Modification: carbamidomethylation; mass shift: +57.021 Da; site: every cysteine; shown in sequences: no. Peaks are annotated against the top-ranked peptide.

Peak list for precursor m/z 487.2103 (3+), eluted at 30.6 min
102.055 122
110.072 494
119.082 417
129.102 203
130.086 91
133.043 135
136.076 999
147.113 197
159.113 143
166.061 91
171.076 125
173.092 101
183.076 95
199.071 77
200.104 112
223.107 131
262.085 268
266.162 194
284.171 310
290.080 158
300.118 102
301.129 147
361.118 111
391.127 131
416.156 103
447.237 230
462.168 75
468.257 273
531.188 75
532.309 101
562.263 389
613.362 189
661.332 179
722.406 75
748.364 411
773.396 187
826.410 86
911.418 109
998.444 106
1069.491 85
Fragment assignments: 102.055 immonium E, 110.072 immonium H, 129.102 y1-H2O, 130.086 y1-NH3, 133.043 immonium C(cam), 136.076 immonium Y, 147.113 y1, 262.085 b2, 266.162 y2-H2O, 284.171 y2, 290.080 internal-CE, 301.129 internal-YH, 361.118 internal-CEA, 391.127 b3, 416.156 internal-DYH, 447.237 y3, 462.168 b4, 531.188 b5-H2O, 562.263 y4, 661.332 y5, 748.364 y6, 911.418 y7, 998.444 y8, 1069.491 y9
Likeliest peptide: TCEASYSVDYHK 0.99
PTMs: only the fixed ones
Chemical formula: C62H90N16O23S
Error: +0.4 ppm
Intensity explained: 70%
Backbone bonds with an ion: 10 of 11
Neutral mass: 1458.609 Da
Residues whose order the peaks leave open: T1-C2

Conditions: Enzyme: trypsin. Acquisition: HCD on Q Exactive.